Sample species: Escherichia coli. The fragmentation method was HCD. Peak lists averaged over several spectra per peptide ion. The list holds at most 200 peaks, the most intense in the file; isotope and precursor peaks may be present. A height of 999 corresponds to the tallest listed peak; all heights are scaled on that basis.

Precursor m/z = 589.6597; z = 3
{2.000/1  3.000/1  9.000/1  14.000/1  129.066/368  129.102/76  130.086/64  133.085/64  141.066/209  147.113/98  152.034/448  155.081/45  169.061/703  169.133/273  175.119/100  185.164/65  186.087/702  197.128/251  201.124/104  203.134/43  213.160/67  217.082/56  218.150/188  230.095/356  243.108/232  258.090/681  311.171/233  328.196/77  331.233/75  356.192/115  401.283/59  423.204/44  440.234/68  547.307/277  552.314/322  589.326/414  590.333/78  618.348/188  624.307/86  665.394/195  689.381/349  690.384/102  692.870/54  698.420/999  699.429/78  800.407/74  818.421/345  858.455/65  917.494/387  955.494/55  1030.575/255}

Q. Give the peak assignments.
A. 147.11 y1 +K, 218.15 y2 +A, 331.23 y3 +I, 547.31 y5 +TD, 618.35 y6 +A, 689.38 y7 +A, 818.42 y8 +E, 917.49 y9 +V, 1030.58 y10 +L, 186.09 b2 +GQ, 624.31 b6, 129.10 y1-H2O, 130.09 y1-NH3, 201.12 y2-NH3, 800.41 y8-H2O, 169.06 b2-NH3, 169.13 internal PV-CO, 185.16 internal LV-CO, 197.13 internal PV, 213.16 internal LV, 217.08 internal TD, 243.11 internal NQ, 311.17 internal PVN, 356.19 internal NQI, 552.31 internal PVNQI, 665.39 internal PVNQIL, 690.38 y7 13C

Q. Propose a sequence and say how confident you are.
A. GQPVNQILVEAATDIAK (prob. 99%)